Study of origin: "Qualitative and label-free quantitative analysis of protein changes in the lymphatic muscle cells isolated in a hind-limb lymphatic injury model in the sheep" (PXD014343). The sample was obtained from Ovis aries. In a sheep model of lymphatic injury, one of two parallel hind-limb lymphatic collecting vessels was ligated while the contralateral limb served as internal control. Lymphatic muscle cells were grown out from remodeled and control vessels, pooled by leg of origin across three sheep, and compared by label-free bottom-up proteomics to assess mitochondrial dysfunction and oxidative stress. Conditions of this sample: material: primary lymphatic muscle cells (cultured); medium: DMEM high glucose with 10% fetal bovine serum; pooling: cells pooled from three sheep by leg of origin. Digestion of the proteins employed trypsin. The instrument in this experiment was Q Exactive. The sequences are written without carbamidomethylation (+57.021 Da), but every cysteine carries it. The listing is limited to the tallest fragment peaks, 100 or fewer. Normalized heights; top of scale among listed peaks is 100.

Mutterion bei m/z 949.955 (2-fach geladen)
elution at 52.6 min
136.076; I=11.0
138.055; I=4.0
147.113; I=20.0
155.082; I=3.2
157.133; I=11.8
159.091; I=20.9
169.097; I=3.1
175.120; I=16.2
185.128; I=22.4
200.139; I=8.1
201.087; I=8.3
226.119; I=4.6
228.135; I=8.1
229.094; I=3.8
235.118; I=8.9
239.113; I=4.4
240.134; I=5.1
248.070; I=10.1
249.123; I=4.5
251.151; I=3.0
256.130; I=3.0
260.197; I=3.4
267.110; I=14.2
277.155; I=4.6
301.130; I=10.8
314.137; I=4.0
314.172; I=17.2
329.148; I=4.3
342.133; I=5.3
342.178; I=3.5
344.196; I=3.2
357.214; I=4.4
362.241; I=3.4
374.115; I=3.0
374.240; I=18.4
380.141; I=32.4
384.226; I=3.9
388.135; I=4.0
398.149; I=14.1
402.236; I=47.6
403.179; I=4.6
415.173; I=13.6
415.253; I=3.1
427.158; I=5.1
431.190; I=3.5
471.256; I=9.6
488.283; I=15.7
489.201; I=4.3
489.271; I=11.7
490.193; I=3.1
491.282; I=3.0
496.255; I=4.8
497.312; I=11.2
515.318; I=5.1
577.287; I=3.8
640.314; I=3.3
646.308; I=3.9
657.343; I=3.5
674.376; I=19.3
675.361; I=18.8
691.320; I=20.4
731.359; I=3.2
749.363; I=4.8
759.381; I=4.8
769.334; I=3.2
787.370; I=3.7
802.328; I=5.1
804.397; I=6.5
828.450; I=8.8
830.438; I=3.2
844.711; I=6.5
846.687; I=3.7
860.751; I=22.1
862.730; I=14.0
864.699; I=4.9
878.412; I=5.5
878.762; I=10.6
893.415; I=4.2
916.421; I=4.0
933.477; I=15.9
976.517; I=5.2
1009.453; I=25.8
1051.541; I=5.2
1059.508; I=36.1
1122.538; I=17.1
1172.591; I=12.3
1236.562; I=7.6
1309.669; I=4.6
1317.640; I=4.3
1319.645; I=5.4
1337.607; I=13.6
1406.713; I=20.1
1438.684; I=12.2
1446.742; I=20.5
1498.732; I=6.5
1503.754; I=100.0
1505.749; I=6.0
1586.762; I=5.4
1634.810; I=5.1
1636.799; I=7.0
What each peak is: {"147.113": "y1+ +K", "362.241": "y3+ +KS", "491.282": "y4+ +E", "749.363": "y6+ +EE", "878.412": "y7+ +E", "1009.453": "y8+ +M", "1122.538": "y9+ +L", "1438.684": "y12+ +TTN", "893.415": "y15++ +AEF", "185.128": "b2+ +IA", "314.172": "b3+ +E", "731.359": "y6-H2O+", "157.133": "a2+"}
Putative peptide: IAEFTTNLMEEEEKSK
Probability: 0.99
Modified residues: none; Formula: C81H131N19O31S; Share of listed intensity explained: 15%; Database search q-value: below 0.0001; Order not fixed by the main ion series: T5-N7, K14-S15
Another precursor seems to contribute: HEMPPHIYAISESAYR (2+, m/z 950.95): y1+ 175.120, b2+ 267.110, b3+ 398.149, y4+ 496.255, y9+ 1059.508, y10+ 1172.591, y12+ 1406.713, y13+ 1503.754, y14+ 1634.810